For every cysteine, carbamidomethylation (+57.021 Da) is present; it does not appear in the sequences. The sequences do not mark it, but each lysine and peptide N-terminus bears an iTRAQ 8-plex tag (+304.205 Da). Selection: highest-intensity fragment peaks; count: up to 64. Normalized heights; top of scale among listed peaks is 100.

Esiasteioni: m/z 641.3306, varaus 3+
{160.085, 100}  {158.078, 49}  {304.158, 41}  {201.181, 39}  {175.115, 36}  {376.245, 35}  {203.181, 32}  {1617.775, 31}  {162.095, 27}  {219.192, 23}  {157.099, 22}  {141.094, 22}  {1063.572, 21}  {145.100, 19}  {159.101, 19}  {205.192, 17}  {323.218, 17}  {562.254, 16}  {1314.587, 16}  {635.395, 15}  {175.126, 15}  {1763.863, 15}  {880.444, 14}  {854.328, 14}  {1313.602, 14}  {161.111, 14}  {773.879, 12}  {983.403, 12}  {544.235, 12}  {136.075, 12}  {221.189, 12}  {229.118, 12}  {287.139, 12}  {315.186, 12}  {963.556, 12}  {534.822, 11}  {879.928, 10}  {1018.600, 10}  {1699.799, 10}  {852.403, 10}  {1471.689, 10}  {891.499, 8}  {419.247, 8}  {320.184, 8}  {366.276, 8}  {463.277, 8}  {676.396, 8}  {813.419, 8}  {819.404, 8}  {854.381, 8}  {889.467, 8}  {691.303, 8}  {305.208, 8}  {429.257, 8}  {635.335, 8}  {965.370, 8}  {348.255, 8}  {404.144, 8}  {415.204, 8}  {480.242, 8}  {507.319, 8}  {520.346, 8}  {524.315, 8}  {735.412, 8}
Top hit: AMKEYEEEER
Posterior probability: 0.99
Could also be: none
Monoisotopic mass: 1920.9713 Da
Matched intensity: 19%
Cleavages seen: 6 of 9
From protein: Hsp90 co-chaperone Cdc37 (Cdc37, Q61081)
Residues: 275-284
Taxon: Mus musculus
Measured neutral mass: 1920.970 Da
Order taken from the database: M2-K3, E9-R10
Explained peaks: 136.075 (immonium Y), 287.139 (y2-NH3), 304.158 (y2), 348.255 (a1), 376.245 (b1), 415.204 (y3-H2O), 534.822 (b4^2+), 544.235 (y4-H2O), 562.254 (y4), 635.335 (prec-H2O^3+), 691.303 (y5), 773.879 (y9^2+), 965.370 (y7-H2O), 983.403 (y7)

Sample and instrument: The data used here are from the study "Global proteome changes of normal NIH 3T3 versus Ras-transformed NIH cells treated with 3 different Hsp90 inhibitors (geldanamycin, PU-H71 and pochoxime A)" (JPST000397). The sample was prepared from Mus musculus. The sample: material: cultured fibroblast cells; time: 24 h treatment; medium: DMEM with 10% fetal bovine serum; mixed in run: normal NIH-3T3 and Ras-transformed NIH-3T3 cells treated with vehicle (DMSO), geldanamycin, PU-H71 or pochoxime A. Cleavage enzyme: trypsin. Data were collected on TripleTOF 5600.